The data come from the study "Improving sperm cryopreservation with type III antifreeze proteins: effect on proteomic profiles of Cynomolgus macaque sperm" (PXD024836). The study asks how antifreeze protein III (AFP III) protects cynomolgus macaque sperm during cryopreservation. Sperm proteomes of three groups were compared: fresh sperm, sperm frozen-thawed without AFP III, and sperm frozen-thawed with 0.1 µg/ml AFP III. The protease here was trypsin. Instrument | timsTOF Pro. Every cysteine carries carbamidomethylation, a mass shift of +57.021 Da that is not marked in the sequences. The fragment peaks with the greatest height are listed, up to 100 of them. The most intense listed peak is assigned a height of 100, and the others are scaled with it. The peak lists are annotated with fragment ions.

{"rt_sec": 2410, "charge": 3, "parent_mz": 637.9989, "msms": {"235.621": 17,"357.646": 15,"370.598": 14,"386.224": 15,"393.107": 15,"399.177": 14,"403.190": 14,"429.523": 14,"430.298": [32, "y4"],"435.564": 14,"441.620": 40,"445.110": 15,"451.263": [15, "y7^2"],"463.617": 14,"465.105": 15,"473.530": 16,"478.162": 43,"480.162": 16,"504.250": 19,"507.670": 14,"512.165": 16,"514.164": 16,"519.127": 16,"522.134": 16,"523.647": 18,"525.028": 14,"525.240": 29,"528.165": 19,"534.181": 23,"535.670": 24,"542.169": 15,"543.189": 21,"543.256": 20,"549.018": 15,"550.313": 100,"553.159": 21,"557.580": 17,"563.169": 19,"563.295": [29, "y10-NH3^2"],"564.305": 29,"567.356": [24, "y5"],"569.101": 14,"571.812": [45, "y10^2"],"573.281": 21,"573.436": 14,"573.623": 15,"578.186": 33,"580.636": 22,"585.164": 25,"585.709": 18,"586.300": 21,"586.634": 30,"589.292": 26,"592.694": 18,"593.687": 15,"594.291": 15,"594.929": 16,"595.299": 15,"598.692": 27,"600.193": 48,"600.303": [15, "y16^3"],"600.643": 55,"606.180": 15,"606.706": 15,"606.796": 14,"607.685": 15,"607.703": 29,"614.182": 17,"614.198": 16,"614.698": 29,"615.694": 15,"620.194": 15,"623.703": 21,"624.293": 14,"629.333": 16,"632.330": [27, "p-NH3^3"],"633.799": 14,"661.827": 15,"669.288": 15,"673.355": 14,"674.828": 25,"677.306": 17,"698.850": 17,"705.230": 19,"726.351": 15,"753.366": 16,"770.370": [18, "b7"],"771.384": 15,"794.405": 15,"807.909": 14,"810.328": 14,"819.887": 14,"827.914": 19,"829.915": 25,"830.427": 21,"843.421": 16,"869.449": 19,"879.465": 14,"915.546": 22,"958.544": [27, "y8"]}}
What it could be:
1) IPASWTNPSGK(carb)YHIGIK - unlikely
2) (carb)-IPASWTNPSGKYHIGIK - unlikely